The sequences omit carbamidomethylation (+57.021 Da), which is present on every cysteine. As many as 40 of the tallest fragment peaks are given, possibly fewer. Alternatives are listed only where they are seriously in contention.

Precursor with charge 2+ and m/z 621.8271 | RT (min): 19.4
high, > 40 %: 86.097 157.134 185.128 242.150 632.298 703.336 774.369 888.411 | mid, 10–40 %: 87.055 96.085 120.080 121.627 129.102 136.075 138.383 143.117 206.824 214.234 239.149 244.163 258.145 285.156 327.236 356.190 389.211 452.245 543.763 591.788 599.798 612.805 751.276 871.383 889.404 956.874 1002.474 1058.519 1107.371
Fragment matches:
m/z 389.21: y(3) +NQK
m/z 632.30: y(5) +NE
m/z 703.34: y(6) +A
m/z 774.37: y(7) +A
m/z 888.41: y(8) +N
m/z 1058.52: y(10) +GL
m/z 185.13: b(2) +LA
m/z 242.15: b(3) +G
m/z 129.10: y(1)-H2O
m/z 258.15: y(2)-NH3
m/z 871.38: y(8)-NH3
m/z 452.25: b(5)-NH3
m/z 157.13: a(2)
m/z 285.16: internal GLN
m/z 356.19: internal AGLN
m/z 86.10: immonium L/I
m/z 87.06: immonium N
Matches:
* LAGLNAANENQK (confidence 99%)
Calculated monoisotopic mass: 1241.6364 Da
Matched intensity: 69%
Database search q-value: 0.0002
Organism: Aspergillus brasiliensis

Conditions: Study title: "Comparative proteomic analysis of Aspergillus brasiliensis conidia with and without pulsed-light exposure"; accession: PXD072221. The sample derives from Aspergillus brasiliensis CBS 101740. Experimental condition: strain: CBS 101740; material: conidia; treatment: untreated control; dose: 0 J/cm2. The proteins had been digested by trypsin. Acquisition was done on Q Exactive HF.